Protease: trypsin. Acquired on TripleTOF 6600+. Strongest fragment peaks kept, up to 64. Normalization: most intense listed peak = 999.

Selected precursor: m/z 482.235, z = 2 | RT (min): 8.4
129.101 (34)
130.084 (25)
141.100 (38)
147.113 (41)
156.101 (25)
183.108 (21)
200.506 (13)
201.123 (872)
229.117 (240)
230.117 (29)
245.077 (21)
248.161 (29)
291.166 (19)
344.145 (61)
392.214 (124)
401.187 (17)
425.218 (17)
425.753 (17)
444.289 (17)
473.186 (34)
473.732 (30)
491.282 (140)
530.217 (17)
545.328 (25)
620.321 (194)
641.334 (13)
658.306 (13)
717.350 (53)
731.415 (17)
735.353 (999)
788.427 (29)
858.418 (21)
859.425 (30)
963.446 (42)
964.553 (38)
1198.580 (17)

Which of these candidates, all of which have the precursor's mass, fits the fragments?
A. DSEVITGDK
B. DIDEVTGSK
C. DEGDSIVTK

B = DIDEVTGSK. Matched ions (b and y): 1 for A, 9 for B and 3 for C.

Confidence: 0.99
Fragment matches: 147.113: y(1); 291.166: y(3); 392.214: y(4); 491.282: y(5); 620.321: y(6); 735.353: y(7); 229.117: b(2); 344.145: b(3); 473.186: b(4); 129.101: y(1)-H2O; 130.084: y(1)-NH3; 201.123: a(2); 245.077: internal DE